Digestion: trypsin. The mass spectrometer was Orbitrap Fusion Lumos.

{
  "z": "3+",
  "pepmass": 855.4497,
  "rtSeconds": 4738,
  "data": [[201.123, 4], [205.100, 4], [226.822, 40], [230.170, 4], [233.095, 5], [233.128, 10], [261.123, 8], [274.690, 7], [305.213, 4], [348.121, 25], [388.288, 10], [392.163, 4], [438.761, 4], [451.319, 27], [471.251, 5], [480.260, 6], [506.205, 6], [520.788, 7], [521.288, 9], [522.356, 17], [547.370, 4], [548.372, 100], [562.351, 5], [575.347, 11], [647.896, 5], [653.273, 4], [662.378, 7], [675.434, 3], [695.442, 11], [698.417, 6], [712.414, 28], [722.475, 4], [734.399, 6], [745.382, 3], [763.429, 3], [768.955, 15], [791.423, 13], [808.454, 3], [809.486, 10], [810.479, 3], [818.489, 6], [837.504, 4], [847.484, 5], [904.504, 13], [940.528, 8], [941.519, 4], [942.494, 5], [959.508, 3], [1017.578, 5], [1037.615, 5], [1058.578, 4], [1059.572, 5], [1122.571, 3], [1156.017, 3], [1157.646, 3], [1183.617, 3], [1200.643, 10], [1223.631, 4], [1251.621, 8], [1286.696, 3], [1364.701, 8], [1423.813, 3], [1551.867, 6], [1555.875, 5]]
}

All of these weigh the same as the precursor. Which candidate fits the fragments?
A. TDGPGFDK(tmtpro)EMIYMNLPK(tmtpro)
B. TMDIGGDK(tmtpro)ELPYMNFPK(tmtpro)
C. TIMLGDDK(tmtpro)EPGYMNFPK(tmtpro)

Option: B; peptide: TMDIGGDK(tmtpro)ELPYMNFPK(tmtpro). Counting the matched b and y ions gives 5 for A, 12 for B and 6 for C.

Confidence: 99%
What each peak is: a2 (205.10), b2 (233.10), internal-PY-28 (233.13), internal-PY (261.12), y2(2+) (274.69), tag ion (305.21), b3 (348.12), internal-PYM (392.16), y1 (451.32), internal-PYMN (506.21), y2 (548.37), internal-K(tmtpro)E (562.35), internal-PYMNF (653.27), internal-GGDK(tmtpro) (662.38), internal-K(tmtpro)EL (675.43), y3 (695.44), internal-GDK(tmtpro)E (734.40), y4 (809.49), y5 (940.53), b8 (1122.57), y7-17 (1183.62), y7 (1200.64), y16-17(2+) (1223.63), b9 (1251.62), b10 (1364.70)